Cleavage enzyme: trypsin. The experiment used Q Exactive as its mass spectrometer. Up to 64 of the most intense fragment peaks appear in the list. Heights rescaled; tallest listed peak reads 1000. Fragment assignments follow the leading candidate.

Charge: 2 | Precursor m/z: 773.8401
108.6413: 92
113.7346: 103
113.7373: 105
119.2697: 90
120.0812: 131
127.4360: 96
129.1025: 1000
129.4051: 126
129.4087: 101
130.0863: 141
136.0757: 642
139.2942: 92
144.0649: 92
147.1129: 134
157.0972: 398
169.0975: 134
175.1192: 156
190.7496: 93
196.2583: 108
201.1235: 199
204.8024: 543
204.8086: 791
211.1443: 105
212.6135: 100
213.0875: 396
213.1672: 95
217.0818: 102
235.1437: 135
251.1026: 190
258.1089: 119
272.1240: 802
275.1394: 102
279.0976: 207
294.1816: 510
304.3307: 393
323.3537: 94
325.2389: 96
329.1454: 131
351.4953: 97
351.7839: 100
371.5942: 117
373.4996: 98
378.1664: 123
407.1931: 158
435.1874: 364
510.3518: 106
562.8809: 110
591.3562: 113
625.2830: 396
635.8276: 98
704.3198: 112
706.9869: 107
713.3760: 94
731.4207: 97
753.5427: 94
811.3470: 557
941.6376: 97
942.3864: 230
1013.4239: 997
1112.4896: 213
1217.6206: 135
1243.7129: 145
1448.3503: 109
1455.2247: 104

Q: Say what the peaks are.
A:
| m/z | ion |
|---|---|
| 147.1129 | y1 |
| 294.1816 | y2 |
| 625.2830 | y5 |
| 811.3470 | y7 |
| 942.3864 | y8 |
| 1013.4239 | y9 |
| 1112.4896 | y10 |
| 157.0972 | b2 |
| 272.1240 | b3 |
| 435.1874 | b4 |
| 130.0863 | y1-17 |
| 129.1025 | a2 |
| 407.1931 | a4 |
| 217.0818 | int(ES) |
| 251.1026 | int(DY-28) |
| 279.0976 | int(DY) |
| 378.1664 | int(VDY) |
| 120.0812 | imm F |
| 136.0757 | imm Y |

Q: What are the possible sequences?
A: GVDYVAMGESEDFK
Match probability: 0.99

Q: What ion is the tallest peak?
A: Peak m/z 129.1025 -> a2: the first 2 residues (GV), charge 1+, minus CO.